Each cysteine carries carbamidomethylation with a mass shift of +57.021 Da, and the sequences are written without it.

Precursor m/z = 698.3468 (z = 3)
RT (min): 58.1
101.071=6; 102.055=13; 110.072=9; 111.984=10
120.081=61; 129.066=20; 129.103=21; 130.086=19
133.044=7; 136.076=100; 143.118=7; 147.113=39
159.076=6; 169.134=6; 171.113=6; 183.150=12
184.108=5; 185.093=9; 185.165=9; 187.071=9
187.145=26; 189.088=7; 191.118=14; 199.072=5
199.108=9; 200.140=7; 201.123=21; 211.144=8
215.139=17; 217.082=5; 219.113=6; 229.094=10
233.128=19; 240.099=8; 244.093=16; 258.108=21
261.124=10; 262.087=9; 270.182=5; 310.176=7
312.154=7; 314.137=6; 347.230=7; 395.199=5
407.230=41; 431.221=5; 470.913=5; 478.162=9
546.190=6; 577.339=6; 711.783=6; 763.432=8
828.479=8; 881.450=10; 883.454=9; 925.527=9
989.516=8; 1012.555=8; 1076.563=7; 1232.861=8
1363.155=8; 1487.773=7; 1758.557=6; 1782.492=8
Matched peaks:
147.113: y(1)+
129.103: y(1)-H2O+
130.086: y(1)-NH3+
102.055: Imm-E
763.432: y(7)+
828.479: y(8)-CH4SO+
989.516: y(9)+
189.088: a(2)+
1076.563: y(10)+
133.044: Imm-C(cam)
312.154: b(3)-H2O+
577.339: y(5)+
431.221: b(4)+
217.082: b(2)+
199.072: b(2)-H2O+
Likeliest peptide: DTITCTDPISPESVM(+15.99)LGIK
Confidence: 90%
PTMs: oxidation on M15 | Elemental formula: C88H149N21O33S2 | Calculated monoisotopic mass: 2092.0068 Da | Precursor mass error: +5.6 ppm | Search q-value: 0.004 | Residues the ladder does not order: D1-T2, I3-T4, C5-I9, P11-E12, S13-V14, M15-I18

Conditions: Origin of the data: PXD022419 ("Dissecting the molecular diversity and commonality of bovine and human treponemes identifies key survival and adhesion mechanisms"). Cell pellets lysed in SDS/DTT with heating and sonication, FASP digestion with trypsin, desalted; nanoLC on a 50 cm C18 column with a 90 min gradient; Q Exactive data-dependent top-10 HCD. The sample: organism: Treponema pedis; material: cell pellet. Peptides were produced with trypsin as the protease. Acquisition was done on Q Exactive.